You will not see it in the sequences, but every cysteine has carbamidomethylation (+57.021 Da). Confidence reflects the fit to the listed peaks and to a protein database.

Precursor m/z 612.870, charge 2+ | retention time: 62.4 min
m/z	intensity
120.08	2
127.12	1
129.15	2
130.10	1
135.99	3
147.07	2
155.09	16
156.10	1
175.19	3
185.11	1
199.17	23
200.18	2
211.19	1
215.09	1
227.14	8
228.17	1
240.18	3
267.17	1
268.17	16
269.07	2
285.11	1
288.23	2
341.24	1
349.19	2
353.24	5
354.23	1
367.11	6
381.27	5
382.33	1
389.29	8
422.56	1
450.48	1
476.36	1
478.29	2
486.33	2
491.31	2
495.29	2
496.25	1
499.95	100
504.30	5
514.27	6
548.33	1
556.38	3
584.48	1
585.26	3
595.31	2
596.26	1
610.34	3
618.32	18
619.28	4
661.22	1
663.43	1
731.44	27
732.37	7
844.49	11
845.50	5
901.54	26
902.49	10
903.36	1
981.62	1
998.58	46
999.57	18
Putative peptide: ILPGILNDTLR (very strong, 99%)
Modified residues: none
Theoretical neutral mass: 1223.7238 Da
Share of listed intensity explained: 76%
Observed mass: 1223.725 Da
Stretches of unproven order: T9-L10
Interpreted peaks:
175.19 y1
389.29 y3
504.30 y4
618.32 y5
731.44 y6
844.49 y7
901.54 y8
998.58 y9
499.95 y9^2
556.38 y10^2
227.14 b2
381.27 b4
486.33 y4-18
199.17 a2
353.24 a4
382.33 b4 M+1
619.28 y5 M+1
732.37 y6 M+1
845.50 y7 M+1
902.49 y8 M+1
999.57 y9 M+1

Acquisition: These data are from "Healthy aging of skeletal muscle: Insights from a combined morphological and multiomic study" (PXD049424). Sample: Homo sapiens. The sample: material: skeletal muscle biopsy; clinical group: healthy (no neuromuscular disorder); extract: whole tissue protein lysate, tryptic digest. The enzyme used for digestion was trypsin. The spectra come from Orbitrap Fusion Lumos, and fragmentation was by HCD. Expect fragment mass errors of up to 0.5 m/z.